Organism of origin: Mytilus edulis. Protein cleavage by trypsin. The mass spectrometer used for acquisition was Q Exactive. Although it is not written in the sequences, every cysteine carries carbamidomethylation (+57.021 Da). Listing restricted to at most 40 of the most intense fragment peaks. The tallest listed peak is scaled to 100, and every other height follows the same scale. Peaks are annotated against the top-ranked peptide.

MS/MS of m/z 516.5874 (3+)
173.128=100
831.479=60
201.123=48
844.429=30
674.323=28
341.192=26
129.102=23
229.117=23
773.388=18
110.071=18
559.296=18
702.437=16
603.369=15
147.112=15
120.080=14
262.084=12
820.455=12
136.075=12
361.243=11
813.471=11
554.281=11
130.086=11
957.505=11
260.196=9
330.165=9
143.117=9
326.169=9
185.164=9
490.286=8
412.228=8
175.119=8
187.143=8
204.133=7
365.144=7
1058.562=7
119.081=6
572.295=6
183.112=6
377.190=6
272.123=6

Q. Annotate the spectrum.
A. [(147.112, "y1"), (204.133, "y2"), (341.192, "y3"), (412.228, "y4"), (559.296, "y5"), (674.323, "y6"), (773.388, "y7"), (844.429, "y8"), (957.505, "y9"), (1058.562, "y10"), (229.117, "b2"), (330.165, "b3"), (129.102, "y1-H2O"), (130.086, "y1-NH3"), (201.123, "a2"), (262.084, "internal TC"), (110.071, "imm(H)"), (120.080, "imm(F)")]

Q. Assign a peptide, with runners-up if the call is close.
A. {"VETCTIAVDFAHGK": 0.99}